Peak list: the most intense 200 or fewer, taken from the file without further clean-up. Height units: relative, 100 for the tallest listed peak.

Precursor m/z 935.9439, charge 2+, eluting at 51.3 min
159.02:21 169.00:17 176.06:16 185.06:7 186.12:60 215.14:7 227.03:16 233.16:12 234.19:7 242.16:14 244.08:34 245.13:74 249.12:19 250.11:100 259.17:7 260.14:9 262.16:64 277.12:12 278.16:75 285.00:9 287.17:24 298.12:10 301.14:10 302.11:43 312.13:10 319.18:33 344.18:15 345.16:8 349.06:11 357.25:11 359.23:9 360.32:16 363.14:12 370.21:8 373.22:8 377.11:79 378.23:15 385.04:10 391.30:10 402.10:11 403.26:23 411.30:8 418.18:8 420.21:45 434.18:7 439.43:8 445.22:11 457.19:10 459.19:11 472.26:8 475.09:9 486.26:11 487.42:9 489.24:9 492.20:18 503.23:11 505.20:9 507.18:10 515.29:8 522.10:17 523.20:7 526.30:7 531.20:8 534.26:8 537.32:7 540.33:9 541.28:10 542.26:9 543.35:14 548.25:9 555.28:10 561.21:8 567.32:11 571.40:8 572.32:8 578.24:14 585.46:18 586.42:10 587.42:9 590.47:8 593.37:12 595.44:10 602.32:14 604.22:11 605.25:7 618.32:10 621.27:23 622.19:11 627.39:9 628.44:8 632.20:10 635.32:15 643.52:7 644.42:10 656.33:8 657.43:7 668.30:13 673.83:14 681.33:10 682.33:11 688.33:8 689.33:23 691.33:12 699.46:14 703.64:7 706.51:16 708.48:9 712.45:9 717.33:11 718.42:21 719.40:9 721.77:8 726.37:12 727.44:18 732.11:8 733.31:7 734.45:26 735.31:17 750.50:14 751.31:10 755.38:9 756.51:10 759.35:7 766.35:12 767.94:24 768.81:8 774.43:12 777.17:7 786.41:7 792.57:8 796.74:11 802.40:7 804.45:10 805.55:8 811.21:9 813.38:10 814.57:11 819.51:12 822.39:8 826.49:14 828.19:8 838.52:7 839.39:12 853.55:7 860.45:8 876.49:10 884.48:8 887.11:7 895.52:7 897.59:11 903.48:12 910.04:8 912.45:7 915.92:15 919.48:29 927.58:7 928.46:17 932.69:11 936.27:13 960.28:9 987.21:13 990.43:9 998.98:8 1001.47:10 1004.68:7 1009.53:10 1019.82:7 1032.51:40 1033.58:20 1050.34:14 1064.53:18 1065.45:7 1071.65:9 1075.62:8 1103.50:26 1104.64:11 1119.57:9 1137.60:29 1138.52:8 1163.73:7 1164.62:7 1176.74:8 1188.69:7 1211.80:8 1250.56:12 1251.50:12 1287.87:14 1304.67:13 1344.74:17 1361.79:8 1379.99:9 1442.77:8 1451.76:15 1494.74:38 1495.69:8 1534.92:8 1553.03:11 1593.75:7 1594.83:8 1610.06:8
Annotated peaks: 262.16 y2 +QD, 319.18 y3 +G, 420.21 y4 +T, 567.32 y5 +F, 681.33 y6 +N, 839.39 y8 +AS, 1009.53 y10 +GI, 1137.60 y11 +K, 1494.74 y14 +DEI, 1593.75 y15 +V, 278.16 b2 +NY, 377.11 b3 +V, 492.20 b4 +D, 621.27 b5 +E, 734.45 b6 +I, 919.48 b8 +KG, 1032.51 b9 +I, 1103.50 b10 +A, 1304.67 b12 +SN, 1451.76 b13 +F, 244.08 y2-H2O, 245.13 y2-NH3, 301.14 y3-H2O, 302.11 y3-NH3, 822.39 y8-NH3, 1119.57 y11-H2O, 260.14 b2-H2O, 359.23 b3-H2O, 604.22 b5-NH3, 717.33 b6-NH3, 1534.92 b14-H2O, 250.11 a2, 378.23 b3 13C, 622.19 b5 13C, 1033.58 b9 13C, 1104.64 b10 13C, 1138.52 y11 13C, 1495.69 y14 13C, 1594.83 y15 13C
Top candidate: NYVDEIKGIASNFTGQD (99%)
Formula: C81H123N21O30; Calculated monoisotopic mass: 1869.8745 Da; Matched intensity: 37%; Cleavages seen: 14 of 16; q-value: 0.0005; Protein's organism: Ruminiclostridium cellulolyticum; Observed mass: 1869.873 Da; Specificity: one end was not made by the enzyme

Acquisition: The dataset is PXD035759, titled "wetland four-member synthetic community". Recorded for this sample: organism: Ruminiclostridium cellulolyticum + Desulfovibrio vulgaris + Methanospirillum hungatei + Methanosaeta concilii; strain: H10 + Hildenborough + JF-1 + GP6; material: cells (quad-culture cell pellet); medium: modified VM medium with 10 g/L cellulose. Protease used: trypsin. Peptides were fragmented with HCD and the spectra were recorded on LTQ Orbitrap Elite. Fragment tolerance: 0.5 m/z.